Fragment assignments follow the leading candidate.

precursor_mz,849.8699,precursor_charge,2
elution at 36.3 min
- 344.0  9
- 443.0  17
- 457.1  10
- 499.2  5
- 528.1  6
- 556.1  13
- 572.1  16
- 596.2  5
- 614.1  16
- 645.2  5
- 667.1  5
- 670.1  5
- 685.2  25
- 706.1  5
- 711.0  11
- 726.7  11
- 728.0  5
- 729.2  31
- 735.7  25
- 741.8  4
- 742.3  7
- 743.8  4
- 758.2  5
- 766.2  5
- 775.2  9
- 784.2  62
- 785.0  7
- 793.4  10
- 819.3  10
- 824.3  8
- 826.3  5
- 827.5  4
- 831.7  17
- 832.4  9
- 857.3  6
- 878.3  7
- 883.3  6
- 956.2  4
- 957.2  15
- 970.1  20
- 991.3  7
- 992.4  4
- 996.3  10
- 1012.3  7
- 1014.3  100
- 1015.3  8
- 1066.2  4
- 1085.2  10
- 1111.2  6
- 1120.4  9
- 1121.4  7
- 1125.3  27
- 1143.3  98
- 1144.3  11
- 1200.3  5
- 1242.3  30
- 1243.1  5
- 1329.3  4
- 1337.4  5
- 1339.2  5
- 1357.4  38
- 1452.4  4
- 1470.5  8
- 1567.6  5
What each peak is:
  614.1 y5
  729.2 y6 +D
  957.2 y8 +DL
  1014.3 y9 +G
  1143.3 y10 +E
  572.1 y10++
  1242.3 y11 +V
  1357.4 y12 +D
  1470.5 y13 +I
  735.7 y13++
  793.4 y14++ +D
  457.1 b4
  556.1 b5 +V
  685.2 b6 +E
  742.3 b7 +G
  857.3 b8 +D
  1085.2 b10 +LD
  1200.3 b11 +D
  1337.4 b12 +H
  344.0 y3-H2O
  596.2 y5-H2O
  824.3 y7-H2O
  996.3 y9-H2O
  1125.3 y10-H2O
  670.1 y12-H2O++
  667.1 b6-H2O
  775.2 b14-H2O++
  528.1 a5
  726.7 b13++ or y13-H2O++
  784.2 b14++ or y14-H2O++
  1015.3 y9 13C
  1144.3 y10 13C
  1243.1 y11 13C
Putative peptide: IDIDVEGDLDDHDDL
Estimated confidence: 0.99
Modified residues: none
Formula: C70H107N17O32
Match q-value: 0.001
Source protein: OsmC domain protein (VNG_1041a, A0A510N613)
Organism: Halobacterium salinarum
Precursor neutral mass: 1697.725 Da
Peptide ends: one end was not made by the enzyme

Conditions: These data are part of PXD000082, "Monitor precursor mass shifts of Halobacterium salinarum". The study covers Halobacterium salinarum and Homo sapiens. Digestion of the proteins employed trypsin. Measured on LTQ Orbitrap (CID). Expect fragment mass errors of up to 0.5 m/z.